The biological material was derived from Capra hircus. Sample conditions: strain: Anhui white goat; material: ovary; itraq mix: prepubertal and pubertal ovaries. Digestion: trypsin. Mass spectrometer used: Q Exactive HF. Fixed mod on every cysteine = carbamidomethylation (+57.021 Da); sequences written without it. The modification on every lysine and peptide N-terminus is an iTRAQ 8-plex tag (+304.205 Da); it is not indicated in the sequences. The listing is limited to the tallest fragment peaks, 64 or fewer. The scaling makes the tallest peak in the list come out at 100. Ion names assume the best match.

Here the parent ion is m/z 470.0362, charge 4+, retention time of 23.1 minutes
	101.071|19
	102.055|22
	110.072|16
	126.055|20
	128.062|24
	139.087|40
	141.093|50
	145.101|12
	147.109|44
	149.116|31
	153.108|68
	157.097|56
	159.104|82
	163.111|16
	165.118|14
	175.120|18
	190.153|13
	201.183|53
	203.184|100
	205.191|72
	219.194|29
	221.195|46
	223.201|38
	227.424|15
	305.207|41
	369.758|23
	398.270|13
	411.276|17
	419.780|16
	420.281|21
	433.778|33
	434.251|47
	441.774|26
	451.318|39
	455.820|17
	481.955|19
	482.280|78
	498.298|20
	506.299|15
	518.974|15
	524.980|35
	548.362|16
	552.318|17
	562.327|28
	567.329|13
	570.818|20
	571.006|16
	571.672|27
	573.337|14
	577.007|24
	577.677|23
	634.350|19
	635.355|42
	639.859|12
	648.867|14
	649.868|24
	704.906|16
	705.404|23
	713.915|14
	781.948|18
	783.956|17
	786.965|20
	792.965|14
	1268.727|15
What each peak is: y1 = 451.32; y4(2+) = 441.77; y5(2+) = 506.30; y6(3+) = 481.96; b1 = 434.25; b2(2+) = 433.78; b3(2+) = 498.30; b4(2+) = 562.33; b6(2+) = 713.92; b6-H2O(2+) = 704.91; b6-NH3(2+) = 705.40; imm Q = 101.07; imm E = 102.06
Assignment: EKEQFRK (0.90)
Chemical formula: C63[13C]21H141N22[15N]3O22; Precursor mass error: -7.5 ppm; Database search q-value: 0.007; Stretches of unproven order: F5-R6